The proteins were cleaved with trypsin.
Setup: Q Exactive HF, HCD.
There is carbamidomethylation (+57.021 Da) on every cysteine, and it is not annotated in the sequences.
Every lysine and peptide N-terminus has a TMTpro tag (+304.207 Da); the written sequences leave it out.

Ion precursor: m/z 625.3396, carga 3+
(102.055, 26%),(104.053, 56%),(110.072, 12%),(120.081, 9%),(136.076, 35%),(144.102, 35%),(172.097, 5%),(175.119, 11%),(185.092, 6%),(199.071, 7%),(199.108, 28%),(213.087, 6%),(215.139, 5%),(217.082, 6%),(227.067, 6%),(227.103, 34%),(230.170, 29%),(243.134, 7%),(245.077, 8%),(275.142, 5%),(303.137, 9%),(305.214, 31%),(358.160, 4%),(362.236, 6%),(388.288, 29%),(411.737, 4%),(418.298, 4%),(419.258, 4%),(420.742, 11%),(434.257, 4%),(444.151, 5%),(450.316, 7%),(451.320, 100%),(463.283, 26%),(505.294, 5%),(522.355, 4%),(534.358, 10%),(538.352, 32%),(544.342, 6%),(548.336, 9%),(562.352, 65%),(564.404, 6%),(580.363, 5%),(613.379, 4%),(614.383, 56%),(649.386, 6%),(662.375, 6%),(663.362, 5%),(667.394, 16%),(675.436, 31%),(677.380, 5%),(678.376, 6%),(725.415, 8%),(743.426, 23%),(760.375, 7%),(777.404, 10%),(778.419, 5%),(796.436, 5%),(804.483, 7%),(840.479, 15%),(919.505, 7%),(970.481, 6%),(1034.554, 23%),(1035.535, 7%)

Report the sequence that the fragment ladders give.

Precursor m/z 625.3396 at 3+ works out to 1872.997 Da neutral mass.

y ions, from the C-terminus, starting at water plus a proton (19.018):
y1 451.320: +432.302 = K(+304.21)
y2 614.383: +163.063 = Y
y3 743.426: +129.043 = E
y4 840.479: +97.053 = P
Final y -> MH+: 1033.53 = residues left unassigned

From the N-terminus, the b series, with one proton (1.007) as its origin:
b1 362.236: +361.229 = G with the terminal +304.21
b2 463.283: +101.047 = T
b3 562.352: +99.069 = V
b4 675.436: +113.084 = L/I
b5 804.483: +129.047 = E
b6 919.505: +115.022 = D

From b 919.505, y 840.479 and the neutral mass: 115.03 = D

This spectrum was matched to GTVLEDDPEYK, which has a computed mass of 1872.997 Da. These steps cannot tell L from I.

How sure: 99%
Assigned peaks:
451.320 y1
562.352 b3
614.383 y2
136.076 immonium Y
227.103 internal PE
305.214 cleaved tag
675.436 b4
199.108 internal PE-CO
102.055 immonium E
463.283 b2
743.426 y3
840.479 y4
420.742 y4++
534.358 a3
725.415 y3-H2O
245.077 internal ED
243.134 internal LE
804.483 b5
919.505 b6
185.092 internal DP-CO
362.236 b1
544.342 b3-H2O
213.087 internal DP
217.082 internal ED-CO
227.067 internal ED-H2O
215.139 internal LE-CO
358.160 internal LED
411.737 y4-H2O++